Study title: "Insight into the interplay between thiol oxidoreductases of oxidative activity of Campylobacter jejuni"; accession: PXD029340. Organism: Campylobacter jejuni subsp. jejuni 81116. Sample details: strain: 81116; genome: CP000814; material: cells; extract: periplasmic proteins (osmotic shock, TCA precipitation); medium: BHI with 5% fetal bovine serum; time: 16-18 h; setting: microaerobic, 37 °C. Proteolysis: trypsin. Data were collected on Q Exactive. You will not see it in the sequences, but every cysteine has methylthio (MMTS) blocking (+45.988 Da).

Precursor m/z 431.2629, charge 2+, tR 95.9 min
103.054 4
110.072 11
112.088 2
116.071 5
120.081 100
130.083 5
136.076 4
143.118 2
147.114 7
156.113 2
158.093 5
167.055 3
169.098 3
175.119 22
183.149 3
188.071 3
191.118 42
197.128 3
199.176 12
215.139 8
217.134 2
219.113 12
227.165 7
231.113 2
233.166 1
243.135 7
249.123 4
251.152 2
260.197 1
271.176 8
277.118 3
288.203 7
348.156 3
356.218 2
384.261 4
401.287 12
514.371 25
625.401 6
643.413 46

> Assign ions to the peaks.
y1 (175.12) | y2 (288.20) | y3 (401.29) | y4 (514.37) | y5 (643.41) | b2 (219.11) | b3 (348.16) | y1-NH3 (158.09) | y2-NH3 (271.18) | y3-NH3 (384.26) | y5-H2O (625.40) | a2 (191.12) | EI-CO internal (215.14) | EI internal (243.14) | FE-CO internal (249.12) | FE internal (277.12) | EII internal (356.22) | imm R-NH3 (112.09) | imm F (120.08)

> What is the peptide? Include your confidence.
AFEIILR
Confidence: near certain
Not ruled out: nothing close

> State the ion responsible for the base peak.
It is imm F at m/z 120.081: the immonium ion of phenylalanine.

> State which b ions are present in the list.
b2 and b3.

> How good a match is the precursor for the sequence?
m/z (calc) = 431.2633; error = -0.9 ppm.